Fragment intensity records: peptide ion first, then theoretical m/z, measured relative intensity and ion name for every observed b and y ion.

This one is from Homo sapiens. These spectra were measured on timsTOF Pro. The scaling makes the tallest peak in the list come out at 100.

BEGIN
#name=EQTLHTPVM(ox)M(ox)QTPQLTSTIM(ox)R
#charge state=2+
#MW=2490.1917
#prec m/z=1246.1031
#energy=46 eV
| m/z (Th) | RA | annotation |
| ---: | ---: | ---: |
| 435.238 | 100 | y3 |
| 609.299 | 46 | b5 |
| 710.347 | 69 | b6 |
| 724.366 | 39 | y6 |
| 906.468 | 37 | b8 |
| 1053.503 | 34 | b9 |
| 1062.561 | 36 | y9 |
END

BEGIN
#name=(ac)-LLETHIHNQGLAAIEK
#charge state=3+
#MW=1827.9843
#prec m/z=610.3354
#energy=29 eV
| m/z (Th) | RA | annotation |
| ---: | ---: | ---: |
| 269.186 | 34 | b2 |
| 276.155 | 40 | y2 |
| 389.239 | 13 | y3 |
| 398.229 | 50 | b3 |
| 443.743 | 26 | b7++ |
| 460.277 | 69 | y4 |
| 531.314 | 26 | y5 |
| 540.793 | 44 | y10++ |
| 564.793 | 65 | b9++ |
| 593.304 | 100 | b10++ |
| 597.336 | 70 | y11++ |
| 636.335 | 24 | b5 |
| 644.398 | 30 | y6 |
| 649.846 | 24 | b11++ |
| 665.865 | 23 | y12++ |
| 685.365 | 25 | b12++ |
| 701.419 | 7 | y7 |
| 716.389 | 31 | y13++ |
| 720.883 | 46 | b13++ |
| 749.419 | 27 | b6 |
| 780.910 | 92 | y14++ |
| 829.478 | 6 | y8 |
| 837.452 | 36 | y15++ |
| 886.478 | 23 | b7 |
| 943.521 | 23 | y9 |
| 1080.580 | 25 | y10 |
| 1193.664 | 16 | y11 |
END

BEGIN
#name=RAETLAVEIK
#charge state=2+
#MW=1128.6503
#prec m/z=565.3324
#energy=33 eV
| m/z (Th) | RA | annotation |
| ---: | ---: | ---: |
| 260.197 | 73 | y2 |
| 357.188 | 28 | b3 |
| 389.239 | 29 | y3 |
| 458.236 | 39 | b4 |
| 559.345 | 15 | y5 |
| 571.320 | 33 | b5 |
| 642.357 | 46 | b6 |
| 672.429 | 33 | y6 |
| 741.425 | 62 | b7 |
| 870.468 | 100 | b8 |
| 983.552 | 36 | b9 |
END

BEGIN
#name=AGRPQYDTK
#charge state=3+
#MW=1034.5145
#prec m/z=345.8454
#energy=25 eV
| m/z (Th) | RA | annotation |
| ---: | ---: | ---: |
| 248.160 | 73 | y2 |
| 285.167 | 31 | b3 |
| 363.187 | 30 | y3 |
| 376.185 | 100 | y6++ |
| 382.220 | 28 | b4 |
| 510.278 | 76 | b5 |
| 526.251 | 61 | y4 |
| 673.342 | 34 | b6 |
END

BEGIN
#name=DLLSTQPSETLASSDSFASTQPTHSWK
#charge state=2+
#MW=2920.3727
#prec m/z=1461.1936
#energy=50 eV
| m/z (Th) | RA | annotation |
| ---: | ---: | ---: |
| 229.118 | 27 | b2 |
| 658.341 | 100 | b6 |
| 755.383 | 52 | y6 |
| 755.393 | 30 | b7 |
| 1071.522 | 27 | y9 |
| 1142.559 | 95 | y10 |
END